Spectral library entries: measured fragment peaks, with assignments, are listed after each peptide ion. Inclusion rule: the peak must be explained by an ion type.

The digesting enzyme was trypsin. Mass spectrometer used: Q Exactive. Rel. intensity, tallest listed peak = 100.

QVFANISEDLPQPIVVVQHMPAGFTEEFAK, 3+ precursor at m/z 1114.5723
101.071: 18 = a_1
110.072: 7 = imm. H
120.081: 89 = imm. F
129.065: 3 = int. AG
129.103: 10 = y_1-H2O
130.087: 3 = y_1-NH3
147.113: 7 = y_1
183.113: 39 = y_3 2+
183.150: 15 = int. LP-CO
186.088: 10 = int. AN
189.088: 3 = int. SE-CO
191.118: 5 = int. FA-CO
198.124: 10 = int. PQ-CO
200.140: 85 = a_2
201.124: 8 = y_2-NH3
210.123: 17 = b_2-H2O
211.108: 4 = b_2-NH3
211.145: 33 = int. LP
217.083: 3 = int. SE
218.150: 11 = y_2
219.113: 20 = int. FA
226.119: 79 = int. PQ
228.135: 60 = b_2
249.122: 3 = int. FT
269.106: 5 = int. HM
310.213: 22 = int. PIV
314.101: 4 = int. SED-H2O
323.173: 3 = int. PQP
332.110: 26 = int. SED
333.156: 32 = int. FAN
357.193: 13 = b_3-H2O
358.177: 37 = b_3-NH3
365.219: 10 = y_3
375.203: 20 = b_3
409.281: 20 = int. PIVV
418.245: 5 = a_4
428.232: 5 = b_4-H2O
429.213: 10 = b_4-NH3
436.257: 17 = int. LPQP
446.242: 7 = b_4
464.263: 3 = int. VVQH
494.259: 7 = y_4
508.351: 4 = int. PIVVV
535.323: 6 = int. PQPIV
543.261: 6 = b_5-NH3
560.287: 3 = b_5
623.309: 3 = y_5
636.407: 5 = int. PIVVVQ
656.341: 24 = b_6-NH3
724.348: 7 = y_6
928.447: 10 = y_8
1096.534: 100 = y_10
1099.529: 6 = b_10-H2O
1227.561: 27 = y_11
1364.625: 30 = y_12
1591.760: 7 = y_14
2000.040: 21 = y_18
Estimated probability: 99%